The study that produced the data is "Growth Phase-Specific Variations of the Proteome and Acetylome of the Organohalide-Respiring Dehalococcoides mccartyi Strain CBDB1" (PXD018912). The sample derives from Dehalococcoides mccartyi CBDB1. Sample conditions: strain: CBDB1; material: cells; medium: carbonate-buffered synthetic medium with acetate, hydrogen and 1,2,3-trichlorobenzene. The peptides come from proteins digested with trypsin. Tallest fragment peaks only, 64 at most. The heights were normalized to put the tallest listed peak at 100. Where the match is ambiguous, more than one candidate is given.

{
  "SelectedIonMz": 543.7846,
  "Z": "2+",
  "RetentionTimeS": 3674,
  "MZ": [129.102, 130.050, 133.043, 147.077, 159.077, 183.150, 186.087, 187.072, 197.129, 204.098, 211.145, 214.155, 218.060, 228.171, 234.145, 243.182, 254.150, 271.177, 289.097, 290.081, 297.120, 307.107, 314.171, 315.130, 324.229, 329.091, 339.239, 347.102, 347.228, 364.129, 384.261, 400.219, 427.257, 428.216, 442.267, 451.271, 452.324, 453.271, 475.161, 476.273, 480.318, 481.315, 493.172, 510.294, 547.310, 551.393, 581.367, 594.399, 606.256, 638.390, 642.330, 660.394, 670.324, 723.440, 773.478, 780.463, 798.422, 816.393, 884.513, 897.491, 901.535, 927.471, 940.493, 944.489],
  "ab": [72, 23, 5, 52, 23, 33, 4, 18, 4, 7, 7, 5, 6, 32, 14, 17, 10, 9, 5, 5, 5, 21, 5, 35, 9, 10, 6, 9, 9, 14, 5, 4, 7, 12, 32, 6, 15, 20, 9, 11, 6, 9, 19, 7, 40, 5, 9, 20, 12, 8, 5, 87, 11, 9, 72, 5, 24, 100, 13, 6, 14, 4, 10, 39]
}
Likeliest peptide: [+43.0058]-VKPLIEGC[+57.0215]Q (60%) or VK[+43.0058]PLIEGC[+57.0215]Q (25%)
Observed mass: 1085.555 Da
Identified fragments under the best match: 130.050 y1-NH3, 133.043 immonium C(cam), 147.077 y1, 243.182 a2, 254.150 b2-NH3, 271.177 b2, 289.097 y2-H2O, 290.081 y2-NH3, 307.107 y2, 324.229 int. PLI, 339.239 int. KPL, 347.102 y3-NH3, 364.129 y3, 452.324 int. KPLI, 453.271 int. PLIE, 475.161 y4-H2O, 481.315 b4, 493.172 y4, 510.294 int. PLIEG, 594.399 b5, 606.256 y5, 670.324 int. PLIEGC[+57.0215], 723.440 b6, 780.463 b7, 816.393 y7, 927.471 y8-NH3, 940.493 b8, 944.489 y8